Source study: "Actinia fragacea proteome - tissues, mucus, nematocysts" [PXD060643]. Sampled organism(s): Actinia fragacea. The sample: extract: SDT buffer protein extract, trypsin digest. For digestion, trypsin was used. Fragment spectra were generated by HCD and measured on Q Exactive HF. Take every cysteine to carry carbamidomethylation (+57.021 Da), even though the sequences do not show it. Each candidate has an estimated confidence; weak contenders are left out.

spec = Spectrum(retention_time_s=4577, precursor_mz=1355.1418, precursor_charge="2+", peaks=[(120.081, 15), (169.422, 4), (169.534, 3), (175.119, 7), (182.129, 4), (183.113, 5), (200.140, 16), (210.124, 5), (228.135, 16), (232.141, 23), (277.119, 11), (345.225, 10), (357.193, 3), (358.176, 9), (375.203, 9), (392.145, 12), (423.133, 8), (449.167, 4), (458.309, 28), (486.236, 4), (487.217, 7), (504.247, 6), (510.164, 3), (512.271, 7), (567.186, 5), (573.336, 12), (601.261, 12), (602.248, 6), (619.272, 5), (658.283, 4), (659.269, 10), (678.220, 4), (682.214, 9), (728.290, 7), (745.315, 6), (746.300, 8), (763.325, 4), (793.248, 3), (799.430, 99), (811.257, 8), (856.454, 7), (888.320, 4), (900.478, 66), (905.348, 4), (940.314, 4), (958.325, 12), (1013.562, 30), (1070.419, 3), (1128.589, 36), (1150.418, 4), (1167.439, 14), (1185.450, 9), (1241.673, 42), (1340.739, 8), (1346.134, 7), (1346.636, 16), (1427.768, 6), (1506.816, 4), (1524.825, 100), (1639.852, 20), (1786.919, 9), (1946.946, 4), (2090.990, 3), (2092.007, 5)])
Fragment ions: y1 +R = 175.119; y2 +G = 232.141; y3 +L = 345.225; y4 +L = 458.309; y5 +D = 573.336; y7 +PE = 799.430; y8 +T = 900.478; y9 +I = 1013.562; y10 +D = 1128.589; y11 +L = 1241.673; y12 +V = 1340.739; y13 +S = 1427.768; y14 +P = 1524.825; y15 +D = 1639.852; y16 +F = 1786.919; y17 +C = 1946.946; y19 +GS = 2090.990; b2 +QV = 228.135; b3 +F = 375.203; b4 +E = 504.247; b5 +D = 619.272; b7 +GS = 763.325; b9 +CF = 1070.419; b10 +D = 1185.450; y14-18 = 1506.816; b2-18 = 210.124; b3-18 = 357.193; b3-17 = 358.176; b4-18 = 486.236; b4-17 = 487.217; b5-18 = 601.261; b5-17 = 602.248; b6-18 = 658.283; b6-17 = 659.269; b7-18 = 745.315; b7-17 = 746.300; b8-18 = 905.348; b10-18 = 1167.439; a2 = 200.140; p-18^2 = 1346.134; p-17^2 = 1346.636; internal-FE = 277.119; internal-FED = 392.145; internal-CFD = 423.133; internal-FEDG = 449.167; internal-SCFD = 510.164; internal-PSVLD = 512.271; imm F = 120.081; y19 isotope = 2092.007
Proposed peptide: QVFEDGSCFDPSVLDITPEDLLGR
Conf.: 0.99
Mods: only the fixed ones | Elemental formula: C118H181N29O42S | Calculated mass: 2708.2640 Da | Bonds covered: 20 of 23 | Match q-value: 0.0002 | Measured neutral mass: 2708.269 Da | Residues whose order the peaks leave open: Q1-V2, G6-S7, P18-E19